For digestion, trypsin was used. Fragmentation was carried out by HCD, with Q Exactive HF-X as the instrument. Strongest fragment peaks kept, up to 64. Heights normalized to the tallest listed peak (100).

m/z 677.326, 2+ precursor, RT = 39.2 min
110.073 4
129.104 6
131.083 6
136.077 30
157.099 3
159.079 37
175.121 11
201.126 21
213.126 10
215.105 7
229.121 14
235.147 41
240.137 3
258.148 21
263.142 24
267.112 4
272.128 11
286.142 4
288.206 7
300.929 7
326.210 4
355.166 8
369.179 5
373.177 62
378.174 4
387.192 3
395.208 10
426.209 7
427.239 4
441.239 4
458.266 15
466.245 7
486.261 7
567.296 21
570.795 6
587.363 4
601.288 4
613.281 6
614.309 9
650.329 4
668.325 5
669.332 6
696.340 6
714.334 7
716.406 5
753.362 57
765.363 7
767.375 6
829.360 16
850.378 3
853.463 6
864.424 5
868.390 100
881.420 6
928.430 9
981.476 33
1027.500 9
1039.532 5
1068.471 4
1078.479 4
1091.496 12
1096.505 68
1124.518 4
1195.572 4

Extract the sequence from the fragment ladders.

The precursor at m/z 677.326, charge 2+, has a neutral mass of 1352.637 Da.

y series read C-terminus first; origin at water plus a proton (19.018):
y1 175.121: +156.103 = R
y3 395.208: +220.087 = tentatively G + Y, order unknown
y4 466.245: +71.037 = A
y5 567.296: +101.051 = T
y6 696.340: +129.044 = E
y7 753.362: +57.022 = G
y8 868.390: +115.028 = D
y9 981.476: +113.086 = L/I
y10 1096.505: +115.029 = D
y11 1195.572: +99.067 = V
Subtracting the last y ion from MH+: 158.07 = tentatively A + S, or G + T, order unknown

The b-ion series, read from the N-terminus, with a start of 1.007 (one proton):
b2 159.079: +158.072 = tentatively A + S, or G + T, order unknown
b3 258.148: +99.069 = V
b4 373.177: +115.029 = D
b5 486.261: +113.084 = L/I
b6 601.288: +115.027 = D

From these steps alone: <gap 158.072>VDLDGETA<gap 220.087>R. Mass does not tell L from I, so L stands for either.

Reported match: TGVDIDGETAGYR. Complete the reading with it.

TG weighs 158.069, for the gap of 158.072.
GY weighs 220.085, for the gap of 220.087.
Total: 1352.621 Da calculated, 1352.637 Da from the precursor.

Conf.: firm
Labelled peaks: 175.12 -> y(1), 395.21 -> y(3), 466.25 -> y(4), 567.30 -> y(5), 696.34 -> y(6), 753.36 -> y(7), 868.39 -> y(8), 981.48 -> y(9), 1096.51 -> y(10), 1195.57 -> y(11), 159.08 -> b(2), 258.15 -> b(3), 373.18 -> b(4), 486.26 -> b(5), 601.29 -> b(6), 850.38 -> y(8)-H2O, 240.14 -> b(3)-H2O, 355.17 -> b(4)-H2O, 131.08 -> a(2), 458.27 -> a(5), 668.33 -> p-H2O++, 129.10 -> GV-CO internal, 157.10 -> GV internal, 201.13 -> DI-CO internal, 215.11 -> VD internal, 229.12 -> DI internal, 272.13 -> GVD internal, 286.14 -> IDG internal, 136.08 -> Imm-Y